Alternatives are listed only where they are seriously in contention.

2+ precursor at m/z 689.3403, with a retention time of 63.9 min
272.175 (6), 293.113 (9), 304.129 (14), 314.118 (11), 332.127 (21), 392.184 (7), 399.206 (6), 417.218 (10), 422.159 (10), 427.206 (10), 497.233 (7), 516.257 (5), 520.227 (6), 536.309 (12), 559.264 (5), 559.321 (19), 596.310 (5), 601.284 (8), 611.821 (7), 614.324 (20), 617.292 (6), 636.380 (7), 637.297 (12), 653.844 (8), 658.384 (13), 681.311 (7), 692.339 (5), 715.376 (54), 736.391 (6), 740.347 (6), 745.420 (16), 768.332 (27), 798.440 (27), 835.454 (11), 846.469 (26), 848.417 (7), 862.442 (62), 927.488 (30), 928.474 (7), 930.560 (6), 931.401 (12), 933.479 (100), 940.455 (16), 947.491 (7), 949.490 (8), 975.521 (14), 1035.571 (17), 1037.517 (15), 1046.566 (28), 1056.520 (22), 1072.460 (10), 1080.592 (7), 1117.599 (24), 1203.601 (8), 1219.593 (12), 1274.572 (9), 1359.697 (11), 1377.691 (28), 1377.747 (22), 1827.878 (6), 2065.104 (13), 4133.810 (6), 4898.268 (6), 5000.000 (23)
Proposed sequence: EMAIAFTNDIPR (90%)
Modified residues: none
Error: -7.1 ppm
Explained intensity: 40%
Assigned peaks: 933.479 [y8], 862.442 [y7], 715.376 [y6], 1046.566 [y9], 1377.691 [parent], 1117.599 [y10], 332.127 [b3], 614.324 [y5], 304.129 [a3], 314.118 [b3-H2O], 427.206 [b4-H2O], 272.175 [y2], 596.310 [y5-H2O], 516.257 [b5]
Apparently also in the isolation window: HLDAAEMYGTETSIGEALR (3+, m/z 688.67): 637.297 [b6], 658.384 [y6], 745.420 [y7], 768.332 [b7], 846.469 [y8], 931.401 [b8]

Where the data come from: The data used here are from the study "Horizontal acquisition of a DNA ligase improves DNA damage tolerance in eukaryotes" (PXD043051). The sample was sourced from Adineta vaga. Sample conditions: material: whole animal soluble protein extract. Digestion enzyme: trypsin. Spectrometer: timsTOF Pro.